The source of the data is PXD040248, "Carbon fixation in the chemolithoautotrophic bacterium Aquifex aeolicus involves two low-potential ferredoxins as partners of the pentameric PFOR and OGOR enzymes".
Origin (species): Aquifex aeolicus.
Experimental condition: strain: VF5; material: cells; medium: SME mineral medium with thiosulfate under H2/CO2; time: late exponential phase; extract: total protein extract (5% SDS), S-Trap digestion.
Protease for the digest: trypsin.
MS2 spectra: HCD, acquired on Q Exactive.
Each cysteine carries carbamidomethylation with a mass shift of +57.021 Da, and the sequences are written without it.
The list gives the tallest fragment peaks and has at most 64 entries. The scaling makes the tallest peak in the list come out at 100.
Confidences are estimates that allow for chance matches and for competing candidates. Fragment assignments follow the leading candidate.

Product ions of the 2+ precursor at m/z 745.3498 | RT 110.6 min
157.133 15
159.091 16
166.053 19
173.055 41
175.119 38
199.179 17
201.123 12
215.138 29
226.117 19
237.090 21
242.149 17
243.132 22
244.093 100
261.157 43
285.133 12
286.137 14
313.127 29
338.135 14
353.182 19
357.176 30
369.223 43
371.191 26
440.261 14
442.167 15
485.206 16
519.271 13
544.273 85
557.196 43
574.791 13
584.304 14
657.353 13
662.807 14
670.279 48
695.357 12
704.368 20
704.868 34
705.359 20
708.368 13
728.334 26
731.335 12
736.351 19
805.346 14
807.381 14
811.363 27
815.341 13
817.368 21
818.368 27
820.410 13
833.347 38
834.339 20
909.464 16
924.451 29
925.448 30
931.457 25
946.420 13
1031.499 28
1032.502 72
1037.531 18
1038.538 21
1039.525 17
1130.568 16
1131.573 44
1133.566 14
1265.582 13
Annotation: 261.16 [y2], 285.13 [a2], 313.13 [b2], 442.17 [b3], 544.27 [y5], 557.20 [b4], 657.35 [y6], 670.28 [b5], 736.35 [p-H2O^2], 805.35 [a6], 815.34 [b6-H2O], 820.41 [y7], 833.35 [b6], 946.42 [b7], 1031.50 [y9-NH3]
Ranked matches:
* [+27.9949]-FHEDLYIPADNK	90%
Modifications: formylation on the N-terminus
Formula: C68H96N16O22
Calculated mass: 1488.6885 Da
Mass error: -2.3 ppm
Intensity explained: 27%
Backbone bonds with an ion: 7 of 11
Neutral mass: 1488.685 Da
Order taken from the database: F1-H2, P8-D10, N11-K12